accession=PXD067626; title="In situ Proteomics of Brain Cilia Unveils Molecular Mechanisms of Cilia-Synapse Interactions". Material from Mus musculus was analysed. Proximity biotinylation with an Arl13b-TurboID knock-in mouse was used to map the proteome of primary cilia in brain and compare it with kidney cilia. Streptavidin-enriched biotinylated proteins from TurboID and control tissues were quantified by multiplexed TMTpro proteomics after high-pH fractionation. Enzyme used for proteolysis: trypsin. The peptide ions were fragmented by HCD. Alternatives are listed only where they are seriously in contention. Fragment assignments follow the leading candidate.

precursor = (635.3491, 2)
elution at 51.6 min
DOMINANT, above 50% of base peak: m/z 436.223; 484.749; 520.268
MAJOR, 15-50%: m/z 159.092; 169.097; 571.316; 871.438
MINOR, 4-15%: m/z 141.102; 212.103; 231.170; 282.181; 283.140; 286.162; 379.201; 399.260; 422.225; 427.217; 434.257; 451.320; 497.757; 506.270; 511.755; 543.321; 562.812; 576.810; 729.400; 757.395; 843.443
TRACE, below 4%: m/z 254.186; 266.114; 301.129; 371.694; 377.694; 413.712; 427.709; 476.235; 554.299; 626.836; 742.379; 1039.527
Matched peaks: 436.22 is b4++, 484.75 is b5++, 520.27 is b6++, 871.44 is b4, 571.32 is b2, 169.10 is int(PA), 159.09 is immonium W, 757.40 is b3, 511.76 is b6-NH3++, 399.26 is y4, 434.26 is b1, 282.18 is int(PAI), 141.10 is int(PA-CO), 231.17 is y2, 427.22 is b4-H2O++, 212.10 is int(NP), 729.40 is a3, 576.81 is b7++, 283.14 is int(NPA), 843.44 is a4, 543.32 is a2, 427.71 is b4-NH3++, 301.13 is int(WN), 1039.53 is b6, 476.24 is b5-NH3++, 626.84 is precursor-NH3++
Best match: [TMTpro]-EHWNPAIV, 99%
Molecular formula: C53[13C]7H89N13[15N]2O15
Theoretical neutral mass: 1268.6838 Da
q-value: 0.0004
Protein match: Serine/threonine-protein phosphatase 2A 56 kDa regulatory subunit epsilon isoform (Ppp2r5e, Q61151)
Protein positions: 397-404
Observed mass: 1268.684 Da